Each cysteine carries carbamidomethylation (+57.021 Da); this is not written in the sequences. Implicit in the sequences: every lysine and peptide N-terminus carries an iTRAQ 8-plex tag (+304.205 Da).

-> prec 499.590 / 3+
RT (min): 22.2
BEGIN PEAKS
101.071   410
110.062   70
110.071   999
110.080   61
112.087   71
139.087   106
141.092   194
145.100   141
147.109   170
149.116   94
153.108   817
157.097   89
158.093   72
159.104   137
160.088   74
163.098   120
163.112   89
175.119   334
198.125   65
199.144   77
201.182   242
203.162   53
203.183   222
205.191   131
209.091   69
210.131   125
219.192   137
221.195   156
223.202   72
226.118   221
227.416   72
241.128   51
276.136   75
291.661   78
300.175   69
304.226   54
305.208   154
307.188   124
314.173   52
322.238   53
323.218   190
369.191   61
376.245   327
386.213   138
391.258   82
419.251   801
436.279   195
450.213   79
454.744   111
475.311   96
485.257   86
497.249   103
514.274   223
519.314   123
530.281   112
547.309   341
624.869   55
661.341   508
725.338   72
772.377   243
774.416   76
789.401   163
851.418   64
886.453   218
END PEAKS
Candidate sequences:
#1 NQPQFQQM(ox)R | 95%
Formula: C56[13C]7H101N20[15N]O19S
Explained intensity: 34%
Cleavages seen: 5 of 8
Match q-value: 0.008
Peak assignments:
175.119  y1
450.213  y3
725.338  y5
419.251  b1
547.309  b2
158.093  y1-NH3
386.213  y3-CH4SO
514.274  y4-CH4SO
661.341  y5-CH4SO
789.401  y6-CH4SO
886.453  y7-CH4SO
530.281  b2-NH3
391.258  a1
519.314  a2
101.071  imm. Q
112.087  imm. R-NH3

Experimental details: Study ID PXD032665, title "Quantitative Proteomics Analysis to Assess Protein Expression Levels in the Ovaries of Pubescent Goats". This sample is of Capra hircus origin. Proteolysis was carried out with trypsin. The instrument in this experiment was Q Exactive HF.